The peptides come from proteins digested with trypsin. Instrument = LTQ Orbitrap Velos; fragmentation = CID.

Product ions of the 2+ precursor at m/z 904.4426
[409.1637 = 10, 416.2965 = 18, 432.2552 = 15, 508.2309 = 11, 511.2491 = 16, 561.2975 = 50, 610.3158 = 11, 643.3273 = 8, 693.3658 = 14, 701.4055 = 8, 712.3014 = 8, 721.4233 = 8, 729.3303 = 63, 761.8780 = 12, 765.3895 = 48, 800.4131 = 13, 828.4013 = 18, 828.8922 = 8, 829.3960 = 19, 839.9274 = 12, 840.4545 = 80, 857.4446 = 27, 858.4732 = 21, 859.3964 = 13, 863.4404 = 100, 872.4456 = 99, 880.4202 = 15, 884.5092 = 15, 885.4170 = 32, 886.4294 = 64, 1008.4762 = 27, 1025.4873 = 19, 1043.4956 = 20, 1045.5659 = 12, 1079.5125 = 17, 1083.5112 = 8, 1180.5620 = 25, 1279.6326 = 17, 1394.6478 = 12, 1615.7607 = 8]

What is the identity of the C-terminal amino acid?
R = arginine.

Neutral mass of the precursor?
Subtract 1.00728 from the m/z and multiply the result by 2: 1806.871 Da.

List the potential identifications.
EGVKN[+0.9840]VTAGAN[+0.9840]SM[+15.9949]DIKR
How sure: 99%
Could also be: none close

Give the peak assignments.
y3 = 416.2965, b5-H2O = 511.2491, b6-H2O = 610.3158, y14^2 = 761.8780, y6 = 765.3895, b8 = 800.4131, y16^2 = 839.9274, parent-CH4SO^2 = 872.4456, y7 = 880.4202, y9 = 1008.4762, b11-H2O = 1025.4873, b11 = 1043.4956, y10 = 1079.5125, y11 = 1180.5620, y12 = 1279.6326, y13 = 1394.6478, b16-H2O = 1615.7607

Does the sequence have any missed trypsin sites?
Missed after K4 and K16; count 2.

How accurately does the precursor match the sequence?
Error -4.2 ppm vs. calculated m/z 904.4464.

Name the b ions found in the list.
b8 and b11.

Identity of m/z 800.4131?
That peak, m/z 800.4131, is b8: the first 8 residues (EGVKNVTA), charge 1+.